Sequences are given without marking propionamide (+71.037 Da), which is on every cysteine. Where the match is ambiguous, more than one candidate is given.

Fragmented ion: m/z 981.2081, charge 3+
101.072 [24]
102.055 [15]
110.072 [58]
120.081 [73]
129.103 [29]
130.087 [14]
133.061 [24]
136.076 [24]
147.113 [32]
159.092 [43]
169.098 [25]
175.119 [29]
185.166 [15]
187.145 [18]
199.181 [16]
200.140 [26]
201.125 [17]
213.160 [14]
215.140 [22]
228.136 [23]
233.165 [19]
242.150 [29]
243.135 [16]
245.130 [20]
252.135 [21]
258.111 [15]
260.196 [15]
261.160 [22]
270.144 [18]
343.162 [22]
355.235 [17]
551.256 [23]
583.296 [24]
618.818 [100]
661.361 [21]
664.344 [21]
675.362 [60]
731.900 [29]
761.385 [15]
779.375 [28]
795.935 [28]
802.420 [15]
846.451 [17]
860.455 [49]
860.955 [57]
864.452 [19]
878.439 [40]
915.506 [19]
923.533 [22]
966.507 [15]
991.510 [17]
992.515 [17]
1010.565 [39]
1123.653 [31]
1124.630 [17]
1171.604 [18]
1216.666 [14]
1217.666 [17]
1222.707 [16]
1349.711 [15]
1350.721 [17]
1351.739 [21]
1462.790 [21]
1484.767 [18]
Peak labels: Q immonium 101.072 | E immonium 102.055 | H immonium 110.072 | F immonium 120.081 | y1-H2O 129.103 | y1-NH3 130.087 | y1 147.113 | W immonium 159.092 | int(VL-CO) 185.166 | y3(2+) 187.145 | int(LS) 201.125 | int(VL) 213.160 | int(IQ) 242.150 | int(PF) 245.130 | int(QE) 258.111 | y2 260.196 | int(IIQ) 355.235 | b9(2+) 583.296 | b10(2+) 618.818 | b11(2+) 675.362 | b12(2+) 731.900 | b13(2+) 795.935 | b14(2+) 860.455 | b14(2+) 13C 860.955 | y8 923.533 | y9 1010.565 | y10 1123.653 | y11 1222.707 | b11 1349.711 | b11 13C 1350.721 | y12 1351.739 | b12 1462.790
Top candidate: VVWHNRPFEAIIQEVLSGQHDLLLK [99%]
Modified residues: none
Monoisotopic mass: 2940.5974 Da
Precursor mass error: +1.7 ppm
Precursor neutral mass: 2940.602 Da
Order taken from the database: V1-E9, G18-L22

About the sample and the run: Protease used: trypsin. Data were collected on Q Exactive.